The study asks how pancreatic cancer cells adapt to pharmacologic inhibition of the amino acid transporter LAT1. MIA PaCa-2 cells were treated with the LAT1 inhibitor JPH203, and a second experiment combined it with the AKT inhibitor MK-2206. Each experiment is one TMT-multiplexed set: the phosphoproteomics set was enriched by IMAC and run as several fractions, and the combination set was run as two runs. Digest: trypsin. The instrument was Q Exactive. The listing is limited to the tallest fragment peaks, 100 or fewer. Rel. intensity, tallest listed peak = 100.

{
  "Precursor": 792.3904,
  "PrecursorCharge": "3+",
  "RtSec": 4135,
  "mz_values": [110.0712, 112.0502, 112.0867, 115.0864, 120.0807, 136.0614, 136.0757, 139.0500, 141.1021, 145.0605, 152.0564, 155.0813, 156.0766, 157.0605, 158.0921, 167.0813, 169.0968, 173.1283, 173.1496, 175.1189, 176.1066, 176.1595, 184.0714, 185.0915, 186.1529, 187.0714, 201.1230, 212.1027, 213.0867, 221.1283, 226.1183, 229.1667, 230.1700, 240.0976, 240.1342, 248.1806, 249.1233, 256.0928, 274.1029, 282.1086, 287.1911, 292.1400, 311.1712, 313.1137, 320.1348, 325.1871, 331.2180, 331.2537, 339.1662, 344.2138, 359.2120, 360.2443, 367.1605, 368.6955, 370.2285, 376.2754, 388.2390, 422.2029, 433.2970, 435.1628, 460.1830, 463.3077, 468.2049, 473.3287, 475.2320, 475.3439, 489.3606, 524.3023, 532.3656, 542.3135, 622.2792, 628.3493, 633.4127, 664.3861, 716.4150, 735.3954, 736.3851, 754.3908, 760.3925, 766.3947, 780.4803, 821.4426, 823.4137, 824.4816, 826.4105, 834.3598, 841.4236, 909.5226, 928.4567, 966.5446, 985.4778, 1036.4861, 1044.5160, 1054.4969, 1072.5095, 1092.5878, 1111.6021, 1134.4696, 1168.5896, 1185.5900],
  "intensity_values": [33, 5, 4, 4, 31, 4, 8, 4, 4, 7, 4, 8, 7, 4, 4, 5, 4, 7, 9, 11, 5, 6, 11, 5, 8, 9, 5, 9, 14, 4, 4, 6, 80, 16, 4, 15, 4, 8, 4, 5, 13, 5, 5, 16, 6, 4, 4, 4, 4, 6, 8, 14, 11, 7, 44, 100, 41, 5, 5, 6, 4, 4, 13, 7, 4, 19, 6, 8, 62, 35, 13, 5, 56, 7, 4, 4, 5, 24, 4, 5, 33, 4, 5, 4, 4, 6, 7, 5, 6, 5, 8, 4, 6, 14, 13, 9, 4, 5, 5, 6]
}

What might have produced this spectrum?
[TMT6plex]-GTPGPDSSGSLGS[Phospho]GEFTGVK[TMT6plex] 0.98

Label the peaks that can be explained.
376.2754 -> y1 +K[TMT6plex]; 475.3439 -> y2 +V; 532.3656 -> y3 +G; 633.4127 -> y4 +T; 780.4803 -> y5 +F; 909.5226 -> y6 +E; 966.5446 -> y7 +G; 287.1911 -> b1 +[TMT6plex]-G; 388.2390 -> b2 +T; 542.3135 -> b4 +PG; 754.3908 -> b6 +PD; 841.4236 -> b7 +S; 928.4567 -> b8 +S; 985.4778 -> b9 +G; 1072.5095 -> b10 +S; 1185.5900 -> b11 +L; 1092.5878 -> y9-H3PO4; 370.2285 -> b2-H2O; 524.3023 -> b4-H2O; 736.3851 -> b6-H2O; 823.4137 -> b7-H2O; 1054.4969 -> b10-H2O; 360.2443 -> a2; 1044.5160 -> a10; 145.0605 -> internal-SG; 155.0813 -> internal-PG; 173.1283 -> internal-SL-CO; 185.0915 -> internal-PD-CO; 187.0714 -> internal-GE; 201.1230 -> internal-SL; 213.0867 -> internal-PD; 221.1283 -> internal-FT-CO; 249.1233 -> internal-FT; 367.1605 -> internal-PGPD; 120.0807 -> imm F; 230.1700 -> cleaved tag

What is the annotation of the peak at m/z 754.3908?
That's b6 at m/z 754.3908, in other words the first 6 residues (GTPGPD), charge 1+.

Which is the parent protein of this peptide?
Epidermal growth factor receptor substrate 15-like 1 (EPS15L1, Q9UBC2), residues 365 to 384.

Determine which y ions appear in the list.
y1, y2, y3, y4, y5, y6 and y7.